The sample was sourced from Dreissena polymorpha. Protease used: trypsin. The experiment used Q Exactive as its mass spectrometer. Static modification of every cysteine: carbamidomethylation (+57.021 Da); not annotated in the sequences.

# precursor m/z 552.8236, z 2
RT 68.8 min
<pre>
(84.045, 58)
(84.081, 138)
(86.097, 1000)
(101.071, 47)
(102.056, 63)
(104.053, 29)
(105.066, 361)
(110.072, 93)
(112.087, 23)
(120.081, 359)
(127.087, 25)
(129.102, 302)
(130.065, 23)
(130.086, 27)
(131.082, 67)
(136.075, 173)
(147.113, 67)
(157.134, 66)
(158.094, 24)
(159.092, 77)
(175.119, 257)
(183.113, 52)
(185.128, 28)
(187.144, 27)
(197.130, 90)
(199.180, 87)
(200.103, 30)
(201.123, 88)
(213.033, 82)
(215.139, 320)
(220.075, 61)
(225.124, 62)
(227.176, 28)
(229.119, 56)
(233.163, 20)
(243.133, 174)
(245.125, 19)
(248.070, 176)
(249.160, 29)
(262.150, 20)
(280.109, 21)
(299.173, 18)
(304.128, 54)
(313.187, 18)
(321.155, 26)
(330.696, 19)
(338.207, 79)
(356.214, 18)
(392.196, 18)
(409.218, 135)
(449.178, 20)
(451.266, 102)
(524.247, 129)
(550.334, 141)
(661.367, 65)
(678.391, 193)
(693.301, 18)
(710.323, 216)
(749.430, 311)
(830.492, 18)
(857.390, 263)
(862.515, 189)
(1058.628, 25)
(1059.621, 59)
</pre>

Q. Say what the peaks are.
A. y1 = 175.119, y3 = 451.266, y4 = 550.334, y5 = 678.391, y6 = 749.430, y7 = 862.515, b2 = 243.133, b3 = 356.214, y1-NH3 = 158.094, y2-NH3 = 321.155, y5-NH3 = 661.367, b2-H2O = 225.124, b3-H2O = 338.207, a1 = 102.056, a2 = 215.139, LA-CO internal = 157.134, LA internal = 185.128, LL-CO internal = 199.180, AQ internal = 200.103, LL internal = 227.176, AQV internal = 299.173, LAQ internal = 313.187, immonium E-H2O = 84.045, immonium L/I = 86.097, immonium Q = 101.071, immonium R-NH3 = 112.087, immonium Y = 136.075

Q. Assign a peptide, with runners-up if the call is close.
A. {"ELLAQVLYR": 0.99}

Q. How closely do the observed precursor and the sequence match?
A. Taking 552.8242 as the calculated m/z, the error equals -1.1 ppm.

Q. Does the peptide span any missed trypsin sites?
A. No missed cleavages.

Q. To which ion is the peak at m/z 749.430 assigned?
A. The signal at m/z 749.430 corresponds to y6, namely the last 6 residues (AQVLYR), charge 1+.